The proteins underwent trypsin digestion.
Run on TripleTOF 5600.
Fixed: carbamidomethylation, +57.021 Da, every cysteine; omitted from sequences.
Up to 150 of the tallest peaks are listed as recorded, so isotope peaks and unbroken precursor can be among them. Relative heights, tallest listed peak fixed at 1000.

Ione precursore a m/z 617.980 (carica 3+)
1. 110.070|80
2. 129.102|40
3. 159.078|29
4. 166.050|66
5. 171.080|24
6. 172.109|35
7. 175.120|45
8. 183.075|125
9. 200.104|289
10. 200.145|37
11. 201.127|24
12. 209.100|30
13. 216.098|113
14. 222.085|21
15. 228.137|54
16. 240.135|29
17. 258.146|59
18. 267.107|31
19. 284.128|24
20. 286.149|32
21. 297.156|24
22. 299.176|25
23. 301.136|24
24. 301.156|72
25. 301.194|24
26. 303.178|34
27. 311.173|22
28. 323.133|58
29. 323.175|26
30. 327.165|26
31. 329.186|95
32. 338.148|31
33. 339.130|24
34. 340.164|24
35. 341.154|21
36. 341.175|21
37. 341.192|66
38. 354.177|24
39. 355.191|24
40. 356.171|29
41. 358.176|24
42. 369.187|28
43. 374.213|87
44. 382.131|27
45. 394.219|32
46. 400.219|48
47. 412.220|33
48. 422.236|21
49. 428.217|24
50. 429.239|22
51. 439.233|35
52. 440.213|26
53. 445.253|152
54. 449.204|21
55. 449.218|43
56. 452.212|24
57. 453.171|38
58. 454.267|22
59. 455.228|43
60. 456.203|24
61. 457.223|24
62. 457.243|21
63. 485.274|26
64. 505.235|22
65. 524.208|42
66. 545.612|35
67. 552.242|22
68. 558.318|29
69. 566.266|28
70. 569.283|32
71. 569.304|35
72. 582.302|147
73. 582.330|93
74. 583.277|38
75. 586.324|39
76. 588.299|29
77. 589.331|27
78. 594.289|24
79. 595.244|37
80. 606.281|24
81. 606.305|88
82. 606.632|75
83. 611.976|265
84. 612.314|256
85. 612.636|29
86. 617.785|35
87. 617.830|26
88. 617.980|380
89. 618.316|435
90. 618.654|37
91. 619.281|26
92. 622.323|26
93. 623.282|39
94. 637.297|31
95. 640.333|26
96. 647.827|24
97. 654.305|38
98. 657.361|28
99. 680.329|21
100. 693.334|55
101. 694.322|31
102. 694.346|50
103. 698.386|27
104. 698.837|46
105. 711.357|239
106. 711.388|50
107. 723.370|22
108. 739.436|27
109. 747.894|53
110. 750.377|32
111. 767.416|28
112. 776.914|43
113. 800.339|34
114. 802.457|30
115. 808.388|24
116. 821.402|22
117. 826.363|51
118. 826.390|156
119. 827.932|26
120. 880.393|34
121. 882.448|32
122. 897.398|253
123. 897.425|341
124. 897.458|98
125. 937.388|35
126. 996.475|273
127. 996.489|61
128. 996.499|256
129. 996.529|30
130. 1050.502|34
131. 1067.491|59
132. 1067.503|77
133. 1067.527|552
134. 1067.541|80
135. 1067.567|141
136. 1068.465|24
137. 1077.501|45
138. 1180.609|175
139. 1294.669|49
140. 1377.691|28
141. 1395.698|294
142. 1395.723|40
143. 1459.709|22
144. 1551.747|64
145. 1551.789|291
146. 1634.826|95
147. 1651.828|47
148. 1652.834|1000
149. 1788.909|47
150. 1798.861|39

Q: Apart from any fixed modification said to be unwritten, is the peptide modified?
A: Modifications to report: none.

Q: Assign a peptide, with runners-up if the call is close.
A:
1. AQTGVTNIAVADEHAAQR 0.99

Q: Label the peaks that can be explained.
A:
ion	m/z
imm. H	110.07
internal-TG	159.08
a2	172.11
y1	175.12
b2-17	183.08
b2	200.10
internal-TN	216.10
internal-NI	228.14
internal-TGV-18	240.14
internal-TGV	258.15
internal-EH	267.11
b3-17	284.13
y2-17	286.15
b3	301.16
y2	303.18
internal-EHA	338.15
b4-18	340.16
b4	358.18
y3	374.21
internal-TNIA	400.22
b5-18	439.23
b5-17	440.21
y4	445.25
y8^2	449.22
internal-ADEH	453.17
b5	457.24
y5	582.30
p-18^3	611.98
p-18^3+i	612.31
y12^2	647.83
y6-18	693.33
y6-17	694.32
y6	711.36
y14^2	747.89
b8-18	767.42
y7-18	808.39
y7	826.39
y8-17	880.39
y17-17^2	882.45
y8	897.43
y9	996.49
y10-17	1050.50
y10	1067.53
y11	1180.61
y12	1294.67
y13-18	1377.69
y13	1395.70
y15	1551.79
y16-18	1634.83
y16	1652.83